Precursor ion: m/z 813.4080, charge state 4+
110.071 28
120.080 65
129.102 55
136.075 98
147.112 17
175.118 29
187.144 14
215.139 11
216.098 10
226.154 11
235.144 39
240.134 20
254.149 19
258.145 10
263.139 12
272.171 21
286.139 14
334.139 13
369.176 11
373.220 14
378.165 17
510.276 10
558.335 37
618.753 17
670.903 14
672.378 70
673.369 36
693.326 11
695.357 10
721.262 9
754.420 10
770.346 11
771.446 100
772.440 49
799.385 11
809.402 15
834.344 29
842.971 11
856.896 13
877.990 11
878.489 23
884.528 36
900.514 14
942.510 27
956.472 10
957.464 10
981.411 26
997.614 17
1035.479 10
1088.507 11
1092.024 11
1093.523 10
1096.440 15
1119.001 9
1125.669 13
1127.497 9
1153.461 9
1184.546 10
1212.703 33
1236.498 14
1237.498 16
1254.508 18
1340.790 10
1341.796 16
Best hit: YDTM[Oxidation]HGIFN[Deamidated]GTIEADVEKSQLIVNGNVIR
Certainty: 0.95
Close rivals: YDTMH[Oxidation]GIFN[Deamidated]GTIEADVEKSQLIVNGNVIR (confidence 0.05)
Monoisotopic mass: 3249.5976 Da | Mass error: +1.6 ppm | Explained intensity: 64% | Cleavages seen: 17 of 28 | Precursor neutral mass: 3249.603 Da | Residues the ladder does not order: Y1-G6, A14-E17, G25-I28
Annotation, assuming the first: 771.446 y7; 136.075 immonium Y; 672.378 y6; 120.080 immonium F; 558.335 y5; 884.528 y8; 1212.703 y11; 175.118 y1; 834.344 b7; 110.071 immonium H; 942.510 y17 2+; 981.411 b8; 878.489 y16 2+ M+1; 240.134 internal-EK-H2O; 1254.508 b11; 618.753 b11-H2O 2+; 997.614 y9; 1237.498 b11-H2O M+1; 1341.796 y12 M+1; 1096.440 b9; 1236.498 b11-H2O; 286.139 internal-ADV; 670.903 y12 2+; 187.144 internal-TI-CO; 1125.669 y10; 877.990 y16 2+; 215.139 internal-TI; 770.346 b7-CH4SO; 216.098 internal-SQ; 1340.790 y12; 258.145 internal-EK; 754.420 y7-NH3; 721.262 b6; 1127.497 b20 2+; 1153.461 b10

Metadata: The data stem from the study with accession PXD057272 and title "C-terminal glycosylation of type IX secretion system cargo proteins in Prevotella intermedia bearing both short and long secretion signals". The sample under study is from Prevotella intermedia ATCC 25611 = DSM 20706. The sample: strain: ATCC 25611; medium: brain-heart infusion and tryptic soy broth with hemin, vitamin K and cysteine; time: 24 h growth. The protease here was trypsin. Instrument used: Orbitrap Fusion Lumos.